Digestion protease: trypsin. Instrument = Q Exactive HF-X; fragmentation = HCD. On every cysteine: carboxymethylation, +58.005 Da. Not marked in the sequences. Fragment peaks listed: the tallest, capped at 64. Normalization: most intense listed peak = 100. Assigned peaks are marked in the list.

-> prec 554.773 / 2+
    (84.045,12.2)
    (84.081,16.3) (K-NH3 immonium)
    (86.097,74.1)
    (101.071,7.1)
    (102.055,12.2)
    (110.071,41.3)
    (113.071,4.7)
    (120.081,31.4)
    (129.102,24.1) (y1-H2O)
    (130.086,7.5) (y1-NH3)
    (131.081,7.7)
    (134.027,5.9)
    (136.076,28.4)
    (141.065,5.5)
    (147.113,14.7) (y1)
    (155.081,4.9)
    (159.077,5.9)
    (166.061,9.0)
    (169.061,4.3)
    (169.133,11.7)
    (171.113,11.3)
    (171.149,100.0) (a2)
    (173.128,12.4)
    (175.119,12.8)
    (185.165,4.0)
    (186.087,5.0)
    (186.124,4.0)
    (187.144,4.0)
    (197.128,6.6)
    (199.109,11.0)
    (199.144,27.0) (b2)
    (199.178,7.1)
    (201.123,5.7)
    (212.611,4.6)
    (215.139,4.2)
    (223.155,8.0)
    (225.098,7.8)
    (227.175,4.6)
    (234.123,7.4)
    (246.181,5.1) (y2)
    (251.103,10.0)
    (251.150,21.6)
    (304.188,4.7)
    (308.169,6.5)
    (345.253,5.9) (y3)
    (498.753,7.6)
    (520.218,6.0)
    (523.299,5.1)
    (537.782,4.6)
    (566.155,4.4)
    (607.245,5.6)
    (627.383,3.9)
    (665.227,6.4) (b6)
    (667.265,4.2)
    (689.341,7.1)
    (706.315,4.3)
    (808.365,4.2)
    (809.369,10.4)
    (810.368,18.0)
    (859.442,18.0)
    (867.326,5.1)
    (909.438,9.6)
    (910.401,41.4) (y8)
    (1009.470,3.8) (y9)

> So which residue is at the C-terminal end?
Lysine, K.

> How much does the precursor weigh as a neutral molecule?
1107.531 Da, obtained as 2 × (m/z − 1.00728).

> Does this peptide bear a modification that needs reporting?
None to report.

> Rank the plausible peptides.
* VVGCSCVVVK 99%

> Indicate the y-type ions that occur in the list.
y1, y2, y3, y8 and y9.

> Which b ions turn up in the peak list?
b2 and b6.

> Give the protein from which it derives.
Small ribosomal subunit protein eS12 (Rps12, P63323, Mus musculus), residues 103 to 112.

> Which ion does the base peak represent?
m/z 171.149 corresponds to a2, i.e. the first 2 residues (VV), charge 1+, minus CO.